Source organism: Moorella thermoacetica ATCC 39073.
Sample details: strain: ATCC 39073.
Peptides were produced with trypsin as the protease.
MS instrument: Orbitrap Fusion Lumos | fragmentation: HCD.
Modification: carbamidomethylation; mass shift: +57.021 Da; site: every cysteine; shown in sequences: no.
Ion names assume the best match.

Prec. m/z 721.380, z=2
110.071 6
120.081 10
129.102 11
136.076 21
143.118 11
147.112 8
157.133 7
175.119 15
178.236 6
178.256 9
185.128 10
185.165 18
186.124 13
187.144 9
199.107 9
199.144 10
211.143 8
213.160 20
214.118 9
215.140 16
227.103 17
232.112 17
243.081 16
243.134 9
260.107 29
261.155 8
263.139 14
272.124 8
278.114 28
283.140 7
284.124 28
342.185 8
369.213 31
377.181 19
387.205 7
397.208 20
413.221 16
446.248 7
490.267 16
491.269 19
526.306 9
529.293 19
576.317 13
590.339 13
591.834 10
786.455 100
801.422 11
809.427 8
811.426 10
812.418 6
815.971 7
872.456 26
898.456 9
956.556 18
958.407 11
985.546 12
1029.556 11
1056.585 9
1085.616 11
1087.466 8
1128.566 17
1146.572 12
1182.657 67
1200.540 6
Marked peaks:
- y1 +K, 147.112
- y2 +N, 261.155
- y5 +MAL, 576.317
- y7 +PI, 786.455
- y9 +GI, 956.556
- y10 +E, 1085.616
- y11 +P, 1182.657
- y11^2+, 591.834
- b2 +VC, 260.107
- y1-18, 129.102
- a2, 232.112
- int(PEG), 284.124
- int(PIM), 342.185
- int(PEGI), 397.208
- int(PIMA), 413.221
- int(PIMAL), 526.306
Interpretation: VCPEGIPIMALNK, probability 99%
Molecular formula: C63H108N16O18S2
Monoisotopic mass: 1440.7469 Da
Backbone bonds with an ion: 7 of 12
Residues the ladder does not order: V1-C2, G5-I6, P7-I8, M9-L11